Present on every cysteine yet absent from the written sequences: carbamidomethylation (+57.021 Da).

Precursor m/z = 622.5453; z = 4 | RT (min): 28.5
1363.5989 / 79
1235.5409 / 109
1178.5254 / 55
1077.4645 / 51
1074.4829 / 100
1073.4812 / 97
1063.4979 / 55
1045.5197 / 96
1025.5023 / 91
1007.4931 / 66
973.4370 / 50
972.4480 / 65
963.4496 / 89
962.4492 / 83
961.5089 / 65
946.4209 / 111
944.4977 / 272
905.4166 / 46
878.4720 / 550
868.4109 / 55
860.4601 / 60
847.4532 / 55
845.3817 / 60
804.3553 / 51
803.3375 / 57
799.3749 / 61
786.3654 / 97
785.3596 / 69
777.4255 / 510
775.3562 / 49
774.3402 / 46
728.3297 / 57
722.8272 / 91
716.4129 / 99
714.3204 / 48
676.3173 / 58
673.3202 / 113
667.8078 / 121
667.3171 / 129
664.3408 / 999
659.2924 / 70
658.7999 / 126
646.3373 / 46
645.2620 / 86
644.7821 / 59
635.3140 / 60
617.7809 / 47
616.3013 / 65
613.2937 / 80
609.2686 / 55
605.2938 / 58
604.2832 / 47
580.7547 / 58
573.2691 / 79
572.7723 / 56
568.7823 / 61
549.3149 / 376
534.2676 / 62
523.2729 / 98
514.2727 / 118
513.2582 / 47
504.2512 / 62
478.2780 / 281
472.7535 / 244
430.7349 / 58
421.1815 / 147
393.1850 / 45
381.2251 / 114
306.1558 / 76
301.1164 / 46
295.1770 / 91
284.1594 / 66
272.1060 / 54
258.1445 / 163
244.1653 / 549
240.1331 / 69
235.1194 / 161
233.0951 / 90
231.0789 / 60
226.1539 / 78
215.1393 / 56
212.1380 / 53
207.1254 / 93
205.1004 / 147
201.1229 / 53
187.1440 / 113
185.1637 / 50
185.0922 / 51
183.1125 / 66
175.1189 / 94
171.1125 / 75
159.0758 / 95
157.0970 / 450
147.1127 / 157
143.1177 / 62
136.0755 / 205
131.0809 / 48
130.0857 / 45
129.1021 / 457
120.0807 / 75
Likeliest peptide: VGTMTTVHAYTGDQM[Oxidation]TLDAPHPK
Chance of being right: 0.99
Competing matches: n/a
Elemental formula: C106H167N29O36S2; Monoisotopic mass: 2486.1570 Da; Share of listed intensity explained: 62%; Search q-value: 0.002; Observed mass: 2486.152 Da
Identified fragments:
y1: 147.1127
y2: 244.1653
y3: 381.2251
y4: 478.2780
y5: 549.3149
y6: 664.3408
y7: 777.4255
y8: 878.4720
y9: 1025.5023
y9^2+: 513.2582
b2: 157.0970
b3: 258.1445
b13^2+: 667.8078
y1-NH3: 130.0857
y2-H2O: 226.1539
y8-H2O: 860.4601
y8-H2O^2+: 430.7349
y9-CH4SO: 961.5089
y9-H2O: 1007.4931
y9-H2O^2+: 504.2512
y14-H2O^2+: 786.3654
b3-H2O: 240.1331
b6-H2O: 573.2691
b11-H2O^2+: 572.7723
b13-H2O^2+: 658.7999
b14-H2O^2+: 722.8272
a2: 129.1021
int. GT-CO: 131.0809
int. GT: 159.0758
int. TV-H2O: 183.1125
int. TL-CO: 187.1440
int. TV: 201.1229
int. TM-CO: 205.1004
int. PH-CO: 207.1254
int. TL: 215.1393
int. TM: 233.0951
int. PH: 235.1194
int. GDQ: 301.1164
int. APH: 306.1558
int. DAPH: 421.1815
imm. Y: 136.0755

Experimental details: Enzyme: trypsin. Mass spectrometer: Q Exactive HF. Fragmentation method: HCD.